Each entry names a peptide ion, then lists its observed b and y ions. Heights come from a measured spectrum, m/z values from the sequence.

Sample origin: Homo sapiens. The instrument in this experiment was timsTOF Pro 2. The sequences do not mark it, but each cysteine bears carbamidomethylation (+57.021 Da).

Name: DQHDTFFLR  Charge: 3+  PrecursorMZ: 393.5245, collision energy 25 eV
288.203 594 y2
381.152 878 b3
435.271 999 y3
496.179 310 b4
597.226 783 b5

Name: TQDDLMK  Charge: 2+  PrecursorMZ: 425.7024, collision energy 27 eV
230.114 655 b2
278.153 853 y2
345.140 95 b3
391.237 293 y3
460.167 680 b4
506.264 388 y4
621.291 999 y5
749.350 594 y6

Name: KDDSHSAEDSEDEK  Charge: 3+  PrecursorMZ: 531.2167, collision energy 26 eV
276.155 775 y2
335.643 353 b6++
359.156 388 b3
371.162 241 b7++
435.683 646 b8++
446.188 224 b4
493.197 620 b9++
505.201 336 y9++
536.713 474 b10++
573.731 233 y10++
583.247 301 b5
601.234 439 b11++
607.257 276 y5
617.247 999 y11++
658.747 284 b12++
674.760 422 y12++
722.284 103 y6
723.269 190 b13++
732.274 439 y13++
741.316 233 b7
851.326 181 y7
870.359 103 b8
922.364 190 y8
985.386 103 b9
1009.396 121 y9

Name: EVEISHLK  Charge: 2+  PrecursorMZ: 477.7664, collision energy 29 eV
260.197 378 y2
358.161 511 b3
397.256 433 y3
484.288 999 y4
597.372 480 y5
726.414 936 y6
808.420 157 b7
825.483 79 y7

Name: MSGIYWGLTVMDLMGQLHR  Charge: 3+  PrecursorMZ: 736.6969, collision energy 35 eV
219.080 234 b2
276.101 240 b3
312.178 272 y2
371.195 246 y6++
389.185 285 b4
425.262 331 y3
427.737 487 y7++
485.250 493 y8++
550.771 337 y9++
552.249 350 b5
553.320 506 y4
600.305 169 y10++
610.342 999 y5
650.829 493 y11++
707.371 435 y12++
735.881 402 y13++
738.328 162 b6
741.382 344 y6
795.349 357 b7
828.921 830 y14++
854.466 370 y7
908.433 65 b8
910.453 869 y15++
966.995 285 y16++
969.493 500 y8
995.505 149 y17++
1039.021 143 y18++
1100.534 272 y9
1108.550 65 b10
1199.602 65 y10
1300.650 169 y11
1413.734 71 y12

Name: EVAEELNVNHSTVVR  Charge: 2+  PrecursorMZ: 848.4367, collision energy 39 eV
229.118 521 b2
300.155 239 b3
373.256 586 y3
429.198 434 b4
474.303 999 y4
558.241 500 b5
561.336 478 y5
671.325 695 b6
698.394 956 y6
785.368 847 b7
812.437 956 y7
884.436 717 b8
911.506 521 y8
998.479 456 b9
1025.549 217 y9
1138.633 956 y10

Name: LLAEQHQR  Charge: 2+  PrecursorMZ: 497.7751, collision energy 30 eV
227.175 273 b2
440.236 279 y3
568.295 223 y4
697.338 267 y5
768.375 999 y6
881.459 279 y7

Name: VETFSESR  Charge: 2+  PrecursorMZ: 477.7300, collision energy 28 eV
229.118 165 b2
262.151 251 y2
330.166 36 b3
391.194 57 y3
477.234 79 b4
478.226 240 y4
625.294 264 y5
726.342 999 y6
855.384 89 y7

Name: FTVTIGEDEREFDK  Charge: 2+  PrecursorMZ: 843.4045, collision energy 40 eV
249.123 555 b2
348.192 583 b3
409.208 583 y3
449.239 930 b4
538.251 846 y4
562.324 472 b5
694.352 166 y5
823.394 999 y6
863.415 180 b8
1067.464 166 y8
1124.485 347 y9
1237.570 153 y10
1338.617 333 y11

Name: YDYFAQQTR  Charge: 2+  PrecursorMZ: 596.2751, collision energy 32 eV
276.167 287 y2
279.098 387 b2
404.225 488 y3
442.161 201 b3
532.284 511 y4
589.229 341 b4
603.321 999 y5
750.389 519 y6
913.453 403 y7
1028.480 302 y8

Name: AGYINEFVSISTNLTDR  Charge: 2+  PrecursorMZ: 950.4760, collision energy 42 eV
292.129 393 b3
391.194 247 y3
405.213 999 b4
504.278 505 y4
519.256 303 b5
618.321 685 y5
648.299 303 b6
719.368 258 y6
795.367 314 b7
806.400 404 y7
894.436 460 b8
919.484 483 y8
981.468 292 b9
1006.516 674 y9
1094.552 270 b10
1105.585 359 y10
1181.584 393 b11
1252.653 258 y11
1282.631 281 b12

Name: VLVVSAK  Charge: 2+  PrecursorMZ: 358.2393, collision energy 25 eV
213.160 175 b2
218.150 104 y2
305.182 532 y3
312.228 70 b3
404.250 298 y4
503.319 999 y5
616.403 338 y6